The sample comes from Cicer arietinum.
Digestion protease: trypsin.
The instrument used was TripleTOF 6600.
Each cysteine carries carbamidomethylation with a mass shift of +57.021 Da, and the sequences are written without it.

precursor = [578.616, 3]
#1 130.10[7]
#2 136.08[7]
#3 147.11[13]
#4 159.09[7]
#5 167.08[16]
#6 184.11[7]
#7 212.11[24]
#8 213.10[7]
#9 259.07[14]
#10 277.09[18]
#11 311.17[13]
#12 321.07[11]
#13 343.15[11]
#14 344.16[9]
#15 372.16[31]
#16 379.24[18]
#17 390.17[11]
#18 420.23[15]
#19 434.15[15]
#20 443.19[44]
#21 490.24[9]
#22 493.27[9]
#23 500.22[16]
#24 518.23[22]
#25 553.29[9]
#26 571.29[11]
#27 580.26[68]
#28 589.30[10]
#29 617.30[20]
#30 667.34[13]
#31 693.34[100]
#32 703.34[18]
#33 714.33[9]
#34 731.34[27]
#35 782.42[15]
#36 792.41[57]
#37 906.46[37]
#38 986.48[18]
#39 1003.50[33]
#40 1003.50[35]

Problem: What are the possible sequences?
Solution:
  EM[+15.9949]LAGVNPNVICCLK, 99%

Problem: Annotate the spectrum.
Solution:
147.11	y1
259.07	b2-H2O
277.09	b2
311.17	internal VNP
321.07	internal CC
372.16	b3-H2O
390.17	b3
420.23	y3
443.19	b4-H2O
500.22	b5-H2O
518.23	b5
580.26	y4
589.30	a6
617.30	b6
667.34	b7-CH4SO
693.34	y5
714.33	b7-NH3
731.34	b7
792.41	y6
906.46	y7
986.48	y8-NH3
1003.50	y8

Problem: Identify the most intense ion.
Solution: m/z 693.34 is labelled y5, which refers to the last 5 residues (ICCLK), charge 1+.